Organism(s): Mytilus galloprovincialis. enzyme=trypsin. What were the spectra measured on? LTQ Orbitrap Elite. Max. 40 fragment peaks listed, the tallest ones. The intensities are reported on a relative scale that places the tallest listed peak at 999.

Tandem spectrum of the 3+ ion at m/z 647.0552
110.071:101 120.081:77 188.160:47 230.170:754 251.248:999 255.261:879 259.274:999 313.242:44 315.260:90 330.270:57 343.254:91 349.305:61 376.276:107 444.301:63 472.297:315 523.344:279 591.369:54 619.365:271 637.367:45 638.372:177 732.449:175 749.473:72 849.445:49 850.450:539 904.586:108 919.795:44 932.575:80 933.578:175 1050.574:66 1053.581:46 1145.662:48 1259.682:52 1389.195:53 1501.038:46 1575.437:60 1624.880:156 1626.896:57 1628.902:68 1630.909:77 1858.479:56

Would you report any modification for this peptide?
Yes, the peptide bears a TMT 6/10/11-plex tag on the N-terminus, a TMT 6/10/11-plex tag on K5 and a TMT 6/10/11-plex tag on K10.

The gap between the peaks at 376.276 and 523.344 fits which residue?
A gap of 147.068 fits phenylalanine (F), residue mass 147.068.

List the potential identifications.
1. [+229.1629]-LEFIK[+229.1629]PDDFK[+229.1629] - 0.99

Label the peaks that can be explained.
120.081 immonium F, 230.170 tag ion, 315.260 a1+, 343.254 b1+, 376.276 y1+, 444.301 a2+, 472.297 b2+, 523.344 y2+, 591.369 a3+, 619.365 b3+, 638.372 y3+, 732.449 b4+, 850.450 y5+

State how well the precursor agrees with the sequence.
Calculated m/z 647.0551 implies an error of +0.1 ppm.

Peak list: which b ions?
b1, b2, b3 and b4.